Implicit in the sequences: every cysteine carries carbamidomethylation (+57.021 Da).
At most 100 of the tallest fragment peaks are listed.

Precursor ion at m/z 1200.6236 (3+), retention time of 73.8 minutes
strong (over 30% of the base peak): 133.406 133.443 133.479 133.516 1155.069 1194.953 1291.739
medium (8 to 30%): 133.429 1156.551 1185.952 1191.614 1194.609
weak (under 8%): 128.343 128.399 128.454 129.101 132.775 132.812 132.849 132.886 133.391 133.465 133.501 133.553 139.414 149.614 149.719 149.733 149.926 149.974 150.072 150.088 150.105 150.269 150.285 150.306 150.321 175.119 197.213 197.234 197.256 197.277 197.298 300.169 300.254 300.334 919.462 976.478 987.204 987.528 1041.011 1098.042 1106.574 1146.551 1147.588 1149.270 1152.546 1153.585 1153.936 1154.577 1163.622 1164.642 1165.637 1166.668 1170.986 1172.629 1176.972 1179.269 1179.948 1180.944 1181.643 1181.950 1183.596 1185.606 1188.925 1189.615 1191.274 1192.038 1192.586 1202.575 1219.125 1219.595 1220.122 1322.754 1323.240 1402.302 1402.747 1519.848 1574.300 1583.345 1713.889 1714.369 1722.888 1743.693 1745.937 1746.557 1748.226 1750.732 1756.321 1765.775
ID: AAPTGNERCPLTVVQSRNELDKGIGTIISSPYR, probability 0.60
Observed mass: 3598.849 Da
Peak assignments:
175.119	y1
919.462	b17 2+
976.478	b18 2+
1041.011	b19 2+
1146.551	b21-NH3 2+
1155.069	b21 2+
1163.622	y11
1194.609	precursor-H2O 3+
1194.953	precursor-NH3 3+
1219.125	b22 2+
1291.739	y12
1519.848	y14
1574.300	b30-H2O 2+
1583.345	b30 2+
1745.937	y16-NH3

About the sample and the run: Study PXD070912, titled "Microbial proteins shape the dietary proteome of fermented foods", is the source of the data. Experimental condition: material: tempeh; extract: SDS lysate, S-Trap tryptic peptides. Digest: trypsin. The spectra come from Orbitrap Exploris 480, and fragmentation was by HCD.